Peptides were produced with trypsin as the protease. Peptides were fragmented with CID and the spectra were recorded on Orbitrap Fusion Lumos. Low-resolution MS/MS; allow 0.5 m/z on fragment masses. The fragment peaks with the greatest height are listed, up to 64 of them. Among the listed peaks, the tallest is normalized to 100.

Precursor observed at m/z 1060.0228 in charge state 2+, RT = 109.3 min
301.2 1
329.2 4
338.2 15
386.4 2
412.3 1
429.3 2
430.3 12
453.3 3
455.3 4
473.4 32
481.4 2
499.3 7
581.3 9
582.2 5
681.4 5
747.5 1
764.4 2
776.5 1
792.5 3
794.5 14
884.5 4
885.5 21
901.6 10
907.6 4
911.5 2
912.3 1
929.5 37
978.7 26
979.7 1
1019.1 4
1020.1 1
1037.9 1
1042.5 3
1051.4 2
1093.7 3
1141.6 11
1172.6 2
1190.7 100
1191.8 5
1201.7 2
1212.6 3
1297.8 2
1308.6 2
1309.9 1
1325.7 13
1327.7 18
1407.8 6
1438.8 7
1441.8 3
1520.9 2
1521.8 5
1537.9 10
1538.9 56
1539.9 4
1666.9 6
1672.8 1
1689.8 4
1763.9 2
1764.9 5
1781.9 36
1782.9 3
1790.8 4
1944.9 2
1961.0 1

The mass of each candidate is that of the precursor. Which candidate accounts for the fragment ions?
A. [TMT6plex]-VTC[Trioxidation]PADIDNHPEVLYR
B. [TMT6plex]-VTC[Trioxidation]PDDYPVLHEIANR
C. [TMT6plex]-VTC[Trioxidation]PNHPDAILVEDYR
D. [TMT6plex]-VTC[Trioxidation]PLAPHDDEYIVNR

Answer: C

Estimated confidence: 90%
Peaks accounted for:
m/z 1190.7: y10+
m/z 1538.9: y13+
m/z 929.5: b6+
m/z 1781.9: b14+
m/z 978.7: y8+
m/z 1327.7: y11+
m/z 338.2: y2+
m/z 794.5: y6+
m/z 1325.7: b10+
m/z 430.3: b2+
m/z 1141.6: b8+
m/z 901.6: a6+
m/z 1537.9: b12+
m/z 581.3: b3+
m/z 1438.8: b11+
m/z 1666.9: b13+
m/z 1521.8: y13-NH3+
m/z 1764.9: b14-NH3+
m/z 681.4: y5+
m/z 1191.8: y10+ M+1
m/z 907.6: y7+
m/z 329.2: b1+
m/z 1539.9: y13+ M+1
m/z 1790.8: y15+
m/z 1689.8: y14+
m/z 1212.6: b9+
m/z 1441.8: y12+
m/z 453.3: y3+
m/z 792.5: b5+
m/z 1093.7: y9+
m/z 1782.9: b14+ M+1
m/z 1944.9: b15+
m/z 911.5: b6-H2O+
m/z 1172.6: y10-H2O+
m/z 1672.8: y14-NH3+
m/z 912.3: b6-H2O+ M+1
m/z 979.7: y8+ M+1
m/z 776.5: y6-H2O+